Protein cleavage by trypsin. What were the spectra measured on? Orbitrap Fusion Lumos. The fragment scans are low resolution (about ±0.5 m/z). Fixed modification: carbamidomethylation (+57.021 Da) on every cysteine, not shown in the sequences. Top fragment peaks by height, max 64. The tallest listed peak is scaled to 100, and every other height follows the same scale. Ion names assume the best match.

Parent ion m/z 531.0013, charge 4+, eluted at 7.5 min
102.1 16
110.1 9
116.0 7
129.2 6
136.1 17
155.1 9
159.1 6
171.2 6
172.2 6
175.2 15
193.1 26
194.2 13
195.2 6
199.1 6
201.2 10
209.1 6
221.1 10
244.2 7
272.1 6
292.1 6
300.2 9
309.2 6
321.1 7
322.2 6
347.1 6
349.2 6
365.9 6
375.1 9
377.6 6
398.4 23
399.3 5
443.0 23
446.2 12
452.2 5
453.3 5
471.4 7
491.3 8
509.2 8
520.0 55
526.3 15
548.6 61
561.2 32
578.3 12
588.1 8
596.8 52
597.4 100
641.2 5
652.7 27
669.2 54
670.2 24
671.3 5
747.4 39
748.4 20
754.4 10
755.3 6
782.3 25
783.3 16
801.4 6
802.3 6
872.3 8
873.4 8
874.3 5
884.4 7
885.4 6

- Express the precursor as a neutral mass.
  Evaluating 4 × (m/z − 1.00728) gives 2119.976 Da.

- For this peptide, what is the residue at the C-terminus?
  R = arginine.

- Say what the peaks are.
  548.6 → y10^2
520.0 → y9^2
669.2 → b6-H2O
596.8 → y11^2
747.4 → y6
561.2 → y5
782.3 → b7-H2O
670.2 → b6-H2O+i
443.0 → y7^2
398.4 → y11^3
748.4 → y6+i
102.1 → a1
175.2 → y1
375.1 → y3
110.1 → imm H
509.2 → b5-H2O
884.4 → y7
244.2 → y2-H2O
199.1 → a2
159.1 → imm W
209.1 → b2-H2O
452.2 → b4-H2O

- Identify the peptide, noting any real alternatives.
  EPDKGCIEPGPGHWGELSR (very strong, 99%)

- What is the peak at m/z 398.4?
  m/z 398.4: y11^3, the last 11 residues (PGPGHWGELSR), charge 3+.

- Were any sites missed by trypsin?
  1 altogether: after K4.